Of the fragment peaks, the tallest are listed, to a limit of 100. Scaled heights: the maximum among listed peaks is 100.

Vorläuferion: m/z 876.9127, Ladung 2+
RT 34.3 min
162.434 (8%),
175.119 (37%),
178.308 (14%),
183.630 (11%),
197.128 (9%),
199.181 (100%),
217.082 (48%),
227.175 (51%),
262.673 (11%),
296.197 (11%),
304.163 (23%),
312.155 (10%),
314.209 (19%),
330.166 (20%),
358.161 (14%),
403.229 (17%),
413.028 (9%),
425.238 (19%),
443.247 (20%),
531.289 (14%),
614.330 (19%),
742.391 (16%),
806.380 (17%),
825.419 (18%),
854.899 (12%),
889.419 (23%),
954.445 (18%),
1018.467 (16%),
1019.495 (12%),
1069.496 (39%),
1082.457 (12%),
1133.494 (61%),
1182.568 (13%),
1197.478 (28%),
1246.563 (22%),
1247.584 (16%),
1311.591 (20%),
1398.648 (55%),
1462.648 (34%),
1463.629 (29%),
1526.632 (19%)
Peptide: IISEIDEM(+15.99)QM(+15.99)QVER (secure, 99%)
Mods: oxidation on M8 and oxidation on M10
Monoisotopic mass: 1751.8070 Da
Precursor error: +2.2 ppm
Intensity explained: 58%
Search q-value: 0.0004
Annotation: {"a2": 199.181, "b2": 227.175, "int SE": 217.082, "y1": 175.119, "y12-64": 1462.648, "y9": 1197.478, "y2": 304.163, "y7-64": 889.419, "y10-64": 1246.563, "int ISE": 330.166, "b4": 443.247, "b3": 314.209, "b4-18": 425.238, "y12": 1526.632, "y6": 806.380, "y3": 403.229, "int EID": 358.161, "y4": 531.289, "y8": 1082.457, "b3-18": 296.197, "int ISE-18": 312.155}

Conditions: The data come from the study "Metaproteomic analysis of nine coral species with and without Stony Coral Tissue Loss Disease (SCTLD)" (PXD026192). Conditions of this sample: organism: Pseudodiploria strigosa; material: coral nubbin (tissue with skeleton). Peptides were produced with trypsin as the protease. Instrument = Orbitrap Fusion Lumos.